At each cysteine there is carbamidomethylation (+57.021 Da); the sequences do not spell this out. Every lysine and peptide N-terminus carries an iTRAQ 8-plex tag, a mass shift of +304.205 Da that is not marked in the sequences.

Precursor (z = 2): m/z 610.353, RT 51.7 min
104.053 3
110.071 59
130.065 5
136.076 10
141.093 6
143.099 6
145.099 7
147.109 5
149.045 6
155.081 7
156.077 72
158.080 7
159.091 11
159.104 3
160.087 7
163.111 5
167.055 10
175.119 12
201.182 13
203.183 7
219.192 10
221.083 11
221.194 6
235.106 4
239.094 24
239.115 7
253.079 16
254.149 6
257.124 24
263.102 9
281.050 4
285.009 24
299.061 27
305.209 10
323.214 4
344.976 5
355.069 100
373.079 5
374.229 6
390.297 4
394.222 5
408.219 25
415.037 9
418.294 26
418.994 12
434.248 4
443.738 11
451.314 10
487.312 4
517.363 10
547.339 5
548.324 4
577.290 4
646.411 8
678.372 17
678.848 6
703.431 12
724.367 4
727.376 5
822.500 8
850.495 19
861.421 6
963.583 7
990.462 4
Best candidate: LVEGFLTH 0.99
PTMs: only the fixed ones
Elemental formula: C50[13C]7H90N13[15N]O15
Calculated mass: 1218.6915 Da
Explained intensity: 32%
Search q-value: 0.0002
Observed mass: 1218.691 Da
Termini: one end was not made by the enzyme
Annotation:
imm(H) 110.071
y1 156.077
y2-H2O 239.115
y2 257.124
a1 390.297
b1 418.294
b2 517.363
b3 646.411
b4 703.431
a5 822.500
b5 850.495
b6 963.583

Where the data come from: Sampled organism(s): Penaeus vannamei. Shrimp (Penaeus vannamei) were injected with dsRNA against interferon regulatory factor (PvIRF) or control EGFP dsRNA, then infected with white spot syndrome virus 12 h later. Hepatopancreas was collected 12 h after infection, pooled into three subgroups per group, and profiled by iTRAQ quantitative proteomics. Experimental condition: material: hepatopancreas; treatment: white spot syndrome virus infection; time: 12 h post infection. The enzyme used for digestion was trypsin. The mass spectrometer was Q Exactive HF.